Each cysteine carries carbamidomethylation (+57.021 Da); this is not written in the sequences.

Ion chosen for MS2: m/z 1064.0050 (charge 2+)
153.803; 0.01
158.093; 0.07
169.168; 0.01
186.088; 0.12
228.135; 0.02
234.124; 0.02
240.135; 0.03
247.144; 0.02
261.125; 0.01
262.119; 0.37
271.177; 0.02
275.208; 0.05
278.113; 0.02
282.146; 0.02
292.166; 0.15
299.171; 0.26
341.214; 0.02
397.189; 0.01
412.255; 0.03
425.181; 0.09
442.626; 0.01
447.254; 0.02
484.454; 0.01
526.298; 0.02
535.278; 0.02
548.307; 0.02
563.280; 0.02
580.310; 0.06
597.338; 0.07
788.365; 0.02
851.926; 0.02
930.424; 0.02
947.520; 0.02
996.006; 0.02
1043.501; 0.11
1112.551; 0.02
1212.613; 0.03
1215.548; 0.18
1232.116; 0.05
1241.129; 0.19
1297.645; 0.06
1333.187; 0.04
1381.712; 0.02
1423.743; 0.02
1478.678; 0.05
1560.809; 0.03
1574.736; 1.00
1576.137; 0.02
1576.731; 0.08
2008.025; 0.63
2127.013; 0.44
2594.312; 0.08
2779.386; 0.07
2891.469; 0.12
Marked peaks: 930.424: y7, 1043.501: y8 +I, 1215.548: y10 +GD, 1574.736: y13 +PYV, 851.926: y14^2+ +K, 262.119: b2 +FN, 425.181: b3 +Y, 158.093: y1-NH3, 234.124: a2, 397.189: a3, 2127.013: prec
ID: FNYKPYVGDIYSCTLMR (probable, 90%)
Modified residues: only the fixed ones; Elemental formula: C97H143N23O27S2; Calculated mass: 2125.9965 Da; Precursor error: -0.5 ppm; Matched intensity: 47%; Bonds covered: 6 of 16; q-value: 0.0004; Protein: Cullin-associated NEDD8-dissociated protein 1 (NEMVEDRAFT_v1g128552, A7SR99); Protein positions: 561-577; Measured neutral mass: 2125.995 Da; Residues the ladder does not order: F1-N2, P5-V7, G8-D9, Y11-R17

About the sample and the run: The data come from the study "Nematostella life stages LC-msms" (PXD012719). Sample species: Nematostella vectensis. Digestion: trypsin. The instrument in this experiment was Q Exactive. Peaks come from MaxQuant's processed lists, in which most multiply charged fragments are given as 1+.